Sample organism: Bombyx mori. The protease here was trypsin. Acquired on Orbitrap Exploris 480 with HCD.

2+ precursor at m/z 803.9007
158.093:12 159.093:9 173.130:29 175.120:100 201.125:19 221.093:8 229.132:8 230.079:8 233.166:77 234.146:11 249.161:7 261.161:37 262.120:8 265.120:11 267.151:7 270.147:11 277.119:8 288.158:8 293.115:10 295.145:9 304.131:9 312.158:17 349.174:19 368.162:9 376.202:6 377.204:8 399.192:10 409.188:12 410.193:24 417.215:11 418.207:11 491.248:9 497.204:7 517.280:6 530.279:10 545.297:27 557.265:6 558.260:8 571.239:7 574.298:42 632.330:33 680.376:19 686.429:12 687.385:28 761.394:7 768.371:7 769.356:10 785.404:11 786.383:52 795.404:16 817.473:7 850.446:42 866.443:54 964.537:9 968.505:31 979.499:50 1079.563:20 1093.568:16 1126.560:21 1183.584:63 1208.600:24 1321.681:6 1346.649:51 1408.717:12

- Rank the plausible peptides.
  FLYGFEYLGVQDR
Est. probability: 0.99
Not ruled out: none in contention

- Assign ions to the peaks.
  y1 at 175.120; y3 at 418.207; y4 at 517.280; y5 at 574.298; y6 at 687.385; y7 at 850.446; y8 at 979.499; y9 at 1126.560; y10 at 1183.584; y11 at 1346.649; b2 at 261.161; y1-NH3 at 158.093; y5-NH3 at 557.265; y7-NH3++ at 417.215; a2 at 233.166; internal YG at 221.093; internal EY-CO at 265.120; internal FE at 277.119; internal EY at 293.115; internal YGF at 368.162; internal YGFE at 497.204

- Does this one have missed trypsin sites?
  None present.

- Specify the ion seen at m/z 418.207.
  m/z 418.207 is due to y3, that is, the last 3 residues (QDR), charge 1+.